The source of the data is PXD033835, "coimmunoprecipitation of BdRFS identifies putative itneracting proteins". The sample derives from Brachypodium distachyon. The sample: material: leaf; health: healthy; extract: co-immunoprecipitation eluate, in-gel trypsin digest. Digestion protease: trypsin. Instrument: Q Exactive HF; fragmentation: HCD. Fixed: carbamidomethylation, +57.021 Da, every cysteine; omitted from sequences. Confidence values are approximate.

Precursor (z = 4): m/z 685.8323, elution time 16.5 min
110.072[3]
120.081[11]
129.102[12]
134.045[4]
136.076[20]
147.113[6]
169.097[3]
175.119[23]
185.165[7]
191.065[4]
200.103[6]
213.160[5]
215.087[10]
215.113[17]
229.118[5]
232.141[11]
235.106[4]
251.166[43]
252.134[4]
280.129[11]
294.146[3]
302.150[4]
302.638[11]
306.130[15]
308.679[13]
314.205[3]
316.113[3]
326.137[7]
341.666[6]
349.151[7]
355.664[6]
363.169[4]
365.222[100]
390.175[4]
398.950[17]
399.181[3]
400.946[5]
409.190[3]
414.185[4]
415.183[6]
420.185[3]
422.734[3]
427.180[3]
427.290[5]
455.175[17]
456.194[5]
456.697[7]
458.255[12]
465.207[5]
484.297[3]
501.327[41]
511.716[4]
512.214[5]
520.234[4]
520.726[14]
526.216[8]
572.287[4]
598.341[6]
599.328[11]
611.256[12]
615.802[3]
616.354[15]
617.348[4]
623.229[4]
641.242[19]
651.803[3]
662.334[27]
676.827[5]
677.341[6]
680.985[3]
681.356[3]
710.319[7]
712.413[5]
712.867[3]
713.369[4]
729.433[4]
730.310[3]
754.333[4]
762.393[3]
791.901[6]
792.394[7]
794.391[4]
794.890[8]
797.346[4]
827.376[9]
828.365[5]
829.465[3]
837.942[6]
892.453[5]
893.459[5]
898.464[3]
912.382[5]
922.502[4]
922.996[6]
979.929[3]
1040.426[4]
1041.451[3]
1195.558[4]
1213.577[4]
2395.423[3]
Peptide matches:
1. RDHSDVSN[+0.9840]QLYANYAIGKDVQAM[+15.9949]K	high
Modified residues: deamidation on N8 and oxidation on M23 | Calculated mass: 2739.2922 Da | Cleavages seen: 12 of 23 | Neutral mass: 2739.300 Da | Order taken from the database: R1-H3, S4-D5, N13-I16, G17-A22
Identified fragments: imm H (110.072), y1-H2O (129.102), imm Y (136.076), y1 (147.113), y2 (294.146), b5^2+ (306.130), b6^2+ (355.664), b7-H2O^2+ (390.175), b7^2+ (399.181), b3 (409.190), b8^2+ (456.697), b9-H2O^2+ (511.716), b9-NH3^2+ (512.214), b9^2+ (520.726), b5 (611.256), y12^2+ (677.341), b6 (710.319), y13^2+ (712.867), y13^2+ isotope (713.369), y14-CH4SO^2+ (762.393), y14^2+ (794.391), b7 (797.346), y8 (892.453), y8 isotope (893.459), b8 (912.382), b9 (1040.426)